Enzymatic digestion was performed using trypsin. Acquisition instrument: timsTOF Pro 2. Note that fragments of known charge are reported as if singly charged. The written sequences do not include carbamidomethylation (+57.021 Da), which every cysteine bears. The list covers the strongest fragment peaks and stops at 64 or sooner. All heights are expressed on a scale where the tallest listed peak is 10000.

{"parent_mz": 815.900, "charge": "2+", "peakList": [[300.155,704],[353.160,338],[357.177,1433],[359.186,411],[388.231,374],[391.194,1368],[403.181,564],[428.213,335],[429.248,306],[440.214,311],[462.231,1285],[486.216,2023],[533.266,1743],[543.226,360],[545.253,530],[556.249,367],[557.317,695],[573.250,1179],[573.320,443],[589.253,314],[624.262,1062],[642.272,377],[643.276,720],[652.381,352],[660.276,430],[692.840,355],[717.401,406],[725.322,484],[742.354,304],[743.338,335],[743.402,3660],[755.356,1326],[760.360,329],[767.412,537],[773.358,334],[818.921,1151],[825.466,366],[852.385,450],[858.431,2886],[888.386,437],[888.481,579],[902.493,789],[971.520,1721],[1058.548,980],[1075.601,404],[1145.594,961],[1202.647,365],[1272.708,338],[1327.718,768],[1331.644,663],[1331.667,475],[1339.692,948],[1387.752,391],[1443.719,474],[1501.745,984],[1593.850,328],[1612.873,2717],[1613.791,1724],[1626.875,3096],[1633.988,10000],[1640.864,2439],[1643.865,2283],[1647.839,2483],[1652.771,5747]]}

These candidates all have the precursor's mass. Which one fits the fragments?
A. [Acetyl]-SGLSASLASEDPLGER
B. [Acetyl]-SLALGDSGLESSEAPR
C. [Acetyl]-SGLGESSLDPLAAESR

Which one? C, [Acetyl]-SGLGESSLDPLAAESR.

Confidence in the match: almost certain
Ion assignments:
- y7, 743.402
- y8, 858.431
- b5, 486.216
- y5, 533.266
- y9, 971.520
- b4, 357.177
- y3, 391.194
- b8-18, 755.356
- y4, 462.231
- b6, 573.250
- y15, 1501.745
- y10, 1058.548
- y11, 1145.594
- b3, 300.155
- y13, 1331.644
- int(SSLD), 403.181
- a6, 545.253
- b9, 888.386
- b7, 660.276
- b7-18, 642.272
- b8, 773.358